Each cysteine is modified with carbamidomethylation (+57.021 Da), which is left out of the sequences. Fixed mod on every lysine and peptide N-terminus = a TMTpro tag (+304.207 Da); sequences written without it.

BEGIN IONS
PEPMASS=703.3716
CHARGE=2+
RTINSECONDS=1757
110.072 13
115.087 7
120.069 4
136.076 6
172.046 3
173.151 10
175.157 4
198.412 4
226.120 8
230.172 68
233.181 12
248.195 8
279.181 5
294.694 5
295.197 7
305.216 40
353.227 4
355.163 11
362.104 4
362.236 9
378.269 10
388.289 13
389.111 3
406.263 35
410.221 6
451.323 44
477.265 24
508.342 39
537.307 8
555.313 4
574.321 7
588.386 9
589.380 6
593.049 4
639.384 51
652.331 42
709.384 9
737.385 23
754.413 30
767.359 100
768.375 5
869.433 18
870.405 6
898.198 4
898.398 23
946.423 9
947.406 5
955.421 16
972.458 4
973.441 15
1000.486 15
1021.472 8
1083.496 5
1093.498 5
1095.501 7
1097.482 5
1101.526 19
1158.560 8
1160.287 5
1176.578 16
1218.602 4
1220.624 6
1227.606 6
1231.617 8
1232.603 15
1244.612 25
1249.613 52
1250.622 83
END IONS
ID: TMDDMGK
P(correct): 99%
PTMs: only the fixed ones | Chemical formula: C46[13C]14H102N10[15N]4O19S2 | Precursor error: +3.4 ppm | Explained intensity: 46% | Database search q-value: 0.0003 | Protein: Amine oxidase [flavin-containing] A (Maoa, Q64133) | Position in protein: 130-136 | Taxon: Mus musculus | Order not fixed by the main ion series: none
Assignments: 767.359 (b4) | 639.384 (y3) | 451.323 (y1) | 652.331 (b3) | 305.216 (whole tag) | 508.342 (y2) | 406.263 (b1) | 754.413 (y4) | 737.385 (y4-NH3) | 898.398 (b5) | 869.433 (y5) | 955.421 (b6) | 1000.486 (y6) | 378.269 (a1) | 537.307 (b2) | 870.405 (a5) | 362.104 (int. MDD)

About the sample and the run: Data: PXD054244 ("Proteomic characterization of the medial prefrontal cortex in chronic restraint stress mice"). Organism: Mus musculus. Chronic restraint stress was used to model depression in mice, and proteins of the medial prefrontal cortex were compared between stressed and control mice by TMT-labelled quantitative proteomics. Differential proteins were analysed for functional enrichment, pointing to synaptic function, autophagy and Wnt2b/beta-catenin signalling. Recorded for this sample: material: medial prefrontal cortex. Proteins were digested with trypsin. Instrument = Orbitrap Fusion Lumos.